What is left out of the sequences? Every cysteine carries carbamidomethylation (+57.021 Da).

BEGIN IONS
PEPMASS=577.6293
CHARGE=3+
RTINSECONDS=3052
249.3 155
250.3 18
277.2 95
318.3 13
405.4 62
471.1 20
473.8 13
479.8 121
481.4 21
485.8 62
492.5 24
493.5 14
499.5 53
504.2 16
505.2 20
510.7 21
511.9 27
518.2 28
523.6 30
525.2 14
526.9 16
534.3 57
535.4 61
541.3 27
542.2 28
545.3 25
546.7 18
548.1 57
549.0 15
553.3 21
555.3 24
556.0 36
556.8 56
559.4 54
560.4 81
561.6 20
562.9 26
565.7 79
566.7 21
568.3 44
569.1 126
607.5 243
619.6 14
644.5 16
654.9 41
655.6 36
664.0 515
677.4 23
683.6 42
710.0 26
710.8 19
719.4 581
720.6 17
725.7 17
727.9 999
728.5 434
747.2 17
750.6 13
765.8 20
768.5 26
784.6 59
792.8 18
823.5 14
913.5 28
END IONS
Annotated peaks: 481.4 is y(3) +YHR[+6.0201]; 568.3 is y(4) +S; 768.5 is y(6) +LS; 556.8 is y(9)++ +QSE; 607.5 is y(10)++ +T; 664.0 is y(11)++ +L; 727.9 is y(12)++ +Q; 784.6 is y(13)++ +L; 277.2 is b(2) +YL; 479.8 is y(12)-H2O+++; 249.3 is a(2)
Sequence: YLQLTQSELSSYHR[+6.0201] 0.99
PTMs: a heavy SILAC label on R14; Elemental formula: C70[13C]6H117N21O25; Monoisotopic mass: 1729.8731 Da; Precursor error: -4.0 ppm; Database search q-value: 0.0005; From protein: Tetratricopeptide repeat protein 9C (Ttc9c, Q810A3); Residues: 147-160; Organism: Mus musculus

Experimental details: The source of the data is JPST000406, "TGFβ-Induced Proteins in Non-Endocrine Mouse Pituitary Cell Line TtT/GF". Species: Mus musculus. The sample: strain: TtT/GF; material: cultured cells; silac mix: vehicle (light) and TGFβ (heavy); fraction: fraction 15. Cleavage enzyme: trypsin. Instrument for these spectra: LTQ Orbitrap. Fragment tolerance: 0.5 m/z.